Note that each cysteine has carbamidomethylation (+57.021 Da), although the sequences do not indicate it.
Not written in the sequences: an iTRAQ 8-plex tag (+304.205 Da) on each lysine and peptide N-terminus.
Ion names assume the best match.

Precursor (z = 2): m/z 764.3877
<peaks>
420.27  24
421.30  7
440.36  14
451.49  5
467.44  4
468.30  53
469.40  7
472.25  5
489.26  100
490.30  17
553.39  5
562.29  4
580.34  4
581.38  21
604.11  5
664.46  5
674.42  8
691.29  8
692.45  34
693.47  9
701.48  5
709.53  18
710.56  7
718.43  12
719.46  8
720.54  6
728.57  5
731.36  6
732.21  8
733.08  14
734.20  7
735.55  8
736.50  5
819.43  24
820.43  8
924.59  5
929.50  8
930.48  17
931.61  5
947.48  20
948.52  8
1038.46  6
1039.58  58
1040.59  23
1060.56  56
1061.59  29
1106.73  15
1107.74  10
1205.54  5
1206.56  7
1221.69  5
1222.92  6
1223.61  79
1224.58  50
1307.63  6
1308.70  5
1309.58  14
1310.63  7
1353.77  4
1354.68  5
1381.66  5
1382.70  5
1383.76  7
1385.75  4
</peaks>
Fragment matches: {"y5": 489.26, "y7 +ND": 718.43, "y8 +T": 819.43, "y9 +Q": 947.48, "y10 +L": 1060.56, "b1 +Y": 468.30, "b2 +L": 581.38, "b3 +Q": 709.53, "b5 +TN": 924.59, "b6 +D": 1039.58, "b10": 1353.77, "y5-NH3": 472.25, "y9-H2O": 929.50, "y9-NH3": 930.48, "b3-NH3": 692.45, "b9-H2O": 1206.56, "a1": 440.36, "a2": 553.39, "b1 isotope": 469.40, "y5 isotope": 490.30, "b3-NH3 isotope": 693.47, "b3 isotope": 710.56, "y8 isotope": 820.43, "y9-NH3 isotope": 931.61, "y9 isotope": 948.52, "b6 isotope": 1040.59, "y10 isotope": 1061.59}
Best candidate: YLQTNDGAGER
Confidence: 0.99
Modifications: only the fixed ones | Molecular formula: C57[13C]7H102N19[15N]O23 | Error: -1.5 ppm | Matched intensity: 60% | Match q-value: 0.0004 | Stretches of unproven order: G7-E10

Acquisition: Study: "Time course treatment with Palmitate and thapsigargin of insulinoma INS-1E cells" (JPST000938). Taxon: Rattus rattus. Sample conditions: material: INS-1E insulinoma cells; strain: INS-1E. Proteins were cut into peptides with trypsin. These are CID spectra acquired on LTQ Orbitrap Velos. Fragment tolerance: 0.5 m/z.